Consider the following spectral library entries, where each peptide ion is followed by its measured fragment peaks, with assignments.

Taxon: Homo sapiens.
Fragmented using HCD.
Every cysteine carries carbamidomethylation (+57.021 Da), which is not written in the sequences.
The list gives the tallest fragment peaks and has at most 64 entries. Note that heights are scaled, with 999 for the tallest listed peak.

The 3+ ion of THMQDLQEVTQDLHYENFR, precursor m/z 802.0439
(110.071 127) (imm. H);(129.102 28);(136.075 35) (imm. Y)
(166.061 51);(167.093 71);(175.119 61) (y1+)
(195.088 211);(201.123 34) (int(VT));(211.119 85) (a2+)
(222.087 131);(239.114 999) (b2+);(244.093 35) (int(QD))
(258.109 30) (int(QE));(260.105 30) (int(MQ));(345.140 54) (int(TQD))
(357.177 64) (int(QDL));(370.155 330) (b3+);(375.134 54) (int(MQD))
(427.694 32) (b7++);(433.201 158) (y6++);(436.229 61) (y3+)
(489.743 144) (y7++);(492.216 90) (b8++);(498.212 75) (b4+)
(547.259 33) (y8++);(565.273 112) (y4+);(592.274 46) (b10++)
(611.287 37) (y9++);(613.240 108) (b5+);(661.810 132) (y10++)
(711.345 69) (y11++);(726.324 104) (b6+);(728.337 343) (y5+)
(745.324 40);(762.688 38);(768.356 253) (y18+++)
(775.865 78) (y12++);(784.689 77);(787.367 36)
(796.033 105) (precursor-H2O+++);(796.366 222) (precursor-NH3+++);(831.384 57) (y13-NH3++)
(839.390 46);(839.896 88) (y13++);(854.384 102) (b7+)
(865.397 313) (y6+);(896.438 97) (y14++);(945.435 33) (y15-NH3++)
(953.949 110) (y15++);(978.480 133) (y7+);(983.424 145) (b8+)
(1008.978 47) (y16-H2O++);(1009.468 118) (y16-NH3++);(1017.980 165) (y16++)
(1074.496 31) (y17-H2O++);(1074.994 63) (y17-NH3++);(1082.495 107) (b9+)
(1083.498 600) (y17++);(1093.506 155) (y8+);(1221.563 102) (y9+)
(1322.611 189) (y10+);(1421.681 48) (y11+);(1426.623 48) (b12+)
(1550.725 33) (y12+)
Match confidence: 0.99